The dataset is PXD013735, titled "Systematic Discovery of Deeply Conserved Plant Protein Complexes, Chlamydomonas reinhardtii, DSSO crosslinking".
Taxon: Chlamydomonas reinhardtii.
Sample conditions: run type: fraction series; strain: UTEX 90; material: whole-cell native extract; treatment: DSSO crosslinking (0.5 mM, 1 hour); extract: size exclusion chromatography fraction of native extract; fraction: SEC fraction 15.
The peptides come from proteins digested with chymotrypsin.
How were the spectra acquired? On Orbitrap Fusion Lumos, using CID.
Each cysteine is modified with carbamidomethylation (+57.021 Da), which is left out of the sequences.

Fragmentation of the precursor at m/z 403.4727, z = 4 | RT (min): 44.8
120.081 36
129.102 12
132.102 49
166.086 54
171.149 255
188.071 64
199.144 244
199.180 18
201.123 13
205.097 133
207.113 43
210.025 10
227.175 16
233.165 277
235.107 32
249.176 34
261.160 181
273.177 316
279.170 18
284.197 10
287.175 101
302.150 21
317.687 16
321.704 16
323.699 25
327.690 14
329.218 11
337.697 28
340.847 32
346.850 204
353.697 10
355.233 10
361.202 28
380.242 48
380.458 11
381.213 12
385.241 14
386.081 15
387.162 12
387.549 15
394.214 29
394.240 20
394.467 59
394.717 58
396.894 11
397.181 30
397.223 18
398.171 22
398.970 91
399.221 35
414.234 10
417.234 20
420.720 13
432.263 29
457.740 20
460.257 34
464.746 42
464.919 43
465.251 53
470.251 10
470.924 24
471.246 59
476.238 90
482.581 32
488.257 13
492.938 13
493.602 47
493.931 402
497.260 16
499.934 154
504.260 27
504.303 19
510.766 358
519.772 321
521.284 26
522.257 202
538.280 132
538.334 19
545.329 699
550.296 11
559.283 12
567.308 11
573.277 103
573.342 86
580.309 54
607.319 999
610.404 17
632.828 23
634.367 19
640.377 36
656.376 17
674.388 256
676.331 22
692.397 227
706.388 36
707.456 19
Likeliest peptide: ISKMIPTADKGRFF
Estimated probability: 99%
Elemental formula: C74H119N19O19S
Calculated mass: 1609.8650 Da
Mass error: -2.1 ppm
Explained intensity: 22%
Bond coverage: 9 of 13
Source protein: Elongation factor Tu, chloroplastic (CHLRE_12g516200v5, A8JHX9)
Residues: 382-395
Order not shown by the fragments: A8-D9, K10-F13
Identified fragments: imm. F 120.081; y1 166.086; b2 201.123; b5²⁺ 287.175; y5²⁺ 327.690; b3 329.218; y9³⁺ 346.850; prec-H2O⁴⁺ 398.970; prec-NH3⁴⁺ 399.221; y7²⁺ 420.720; a4 432.263; b4 460.257; b9-H2O²⁺ 470.251; y12³⁺ 470.924; y8²⁺ 471.246; y13³⁺ 499.934; y9-H2O²⁺ 510.766; y9²⁺ 519.772; y10-H2O²⁺ 567.308; b5 573.342; y11-H2O²⁺ 632.828